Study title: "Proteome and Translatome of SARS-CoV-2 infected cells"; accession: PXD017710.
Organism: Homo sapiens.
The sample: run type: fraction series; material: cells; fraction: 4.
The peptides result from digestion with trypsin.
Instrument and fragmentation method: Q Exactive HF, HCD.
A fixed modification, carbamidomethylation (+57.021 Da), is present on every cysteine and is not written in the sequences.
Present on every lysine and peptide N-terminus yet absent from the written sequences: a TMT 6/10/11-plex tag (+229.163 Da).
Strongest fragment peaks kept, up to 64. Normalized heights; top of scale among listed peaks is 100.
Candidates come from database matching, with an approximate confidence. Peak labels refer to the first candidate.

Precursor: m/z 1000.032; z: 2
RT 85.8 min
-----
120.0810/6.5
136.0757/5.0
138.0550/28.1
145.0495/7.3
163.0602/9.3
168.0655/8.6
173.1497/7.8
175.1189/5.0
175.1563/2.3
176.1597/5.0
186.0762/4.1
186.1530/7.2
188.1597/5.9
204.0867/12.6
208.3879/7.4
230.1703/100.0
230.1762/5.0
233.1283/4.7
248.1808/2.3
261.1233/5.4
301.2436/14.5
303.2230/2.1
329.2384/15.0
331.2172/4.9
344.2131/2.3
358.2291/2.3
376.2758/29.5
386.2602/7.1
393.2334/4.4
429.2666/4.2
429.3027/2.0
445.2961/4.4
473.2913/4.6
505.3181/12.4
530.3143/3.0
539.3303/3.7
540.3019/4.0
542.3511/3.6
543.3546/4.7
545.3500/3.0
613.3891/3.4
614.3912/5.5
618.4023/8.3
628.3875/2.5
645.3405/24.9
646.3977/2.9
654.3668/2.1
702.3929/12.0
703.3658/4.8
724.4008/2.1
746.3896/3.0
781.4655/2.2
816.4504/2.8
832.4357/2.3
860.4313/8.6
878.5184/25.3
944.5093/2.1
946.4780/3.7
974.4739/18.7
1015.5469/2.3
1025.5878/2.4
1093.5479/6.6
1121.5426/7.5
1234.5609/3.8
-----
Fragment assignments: 120.0810 imm. F, 136.0757 imm. Y, 230.1703 cleaved tag, 301.2436 a1, 329.2384 b1, 376.2758 y1, 386.2602 b2, 445.2961 a3, 473.2913 b3, 505.3181 y2, 530.3143 b4, 618.4023 y3, 645.3405 b5, 746.3896 b6, 781.4655 y4, 832.4357 a7, 860.4313 b7, 878.5184 y5, 946.4780 a8, 974.4739 b8, 1025.5878 y6, 1093.5479 a9, 1121.5426 b9
Sequence: VGSGDTNNFPYLEK [99%]
Modified residues: only the fixed ones
Molecular formula: C84[13C]8H141N19[15N]2O28
Calculated mass: 1998.0464 Da
Explained intensity: 59%
Backbone bonds with an ion: 13 of 13
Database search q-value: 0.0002
Species: Homo sapiens